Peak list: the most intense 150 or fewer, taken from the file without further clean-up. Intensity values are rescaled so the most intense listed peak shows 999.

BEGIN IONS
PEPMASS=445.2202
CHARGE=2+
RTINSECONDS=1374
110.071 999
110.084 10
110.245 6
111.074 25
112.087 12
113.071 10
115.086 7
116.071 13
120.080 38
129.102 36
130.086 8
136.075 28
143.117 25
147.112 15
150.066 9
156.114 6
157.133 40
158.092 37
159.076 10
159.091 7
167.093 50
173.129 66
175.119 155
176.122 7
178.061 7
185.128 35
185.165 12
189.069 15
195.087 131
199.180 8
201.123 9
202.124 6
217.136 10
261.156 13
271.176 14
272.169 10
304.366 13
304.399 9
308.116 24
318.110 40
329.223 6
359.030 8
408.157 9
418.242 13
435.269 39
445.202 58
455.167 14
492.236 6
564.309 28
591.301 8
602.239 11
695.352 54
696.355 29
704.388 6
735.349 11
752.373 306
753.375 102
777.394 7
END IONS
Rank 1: HGMEFLR [near certain]
PTMs: none
Elemental formula: C39H60N12O10S
Precursor error: -2.0 ppm
Bond coverage: 6 of 6
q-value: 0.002
Source protein: Aminoacyl-transfer RNA synthetases class-II family profile domain-containing protein (PCOR1329_LOCUS22849, A0ABN9RX05)
Location: 125-131
Annotated peaks: H immonium at 110.071, H immonium+i at 111.074, R-17 immonium at 112.087, F immonium at 120.080, y1-17 at 158.092, a2 at 167.093, y1 at 175.119, y1+i at 176.122, internal GM at 189.069, b2 at 195.087, y2-17 at 271.176, b3-18 at 308.116, internal GME at 318.110, internal MEF at 408.157, y3-17 at 418.242, y3 at 435.269, b4 at 455.167, y4 at 564.309, b5 at 602.239, y5 at 695.352, y5+i at 696.355, y6-17 at 735.349, y6 at 752.373, y6+i at 753.375

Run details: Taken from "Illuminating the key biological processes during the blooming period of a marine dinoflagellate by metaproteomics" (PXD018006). In terms of species, the sample is from Prorocentrum donghaiense. Conditions of this sample: material: cells (field phytoplankton); setting: coastal sea, dinoflagellate bloom area; extract: tryptic peptides, high-pH reversed-phase fraction. The protein sample was treated with trypsin for digestion. Acquisition details: instrument Q Exactive HF, fragmentation HCD.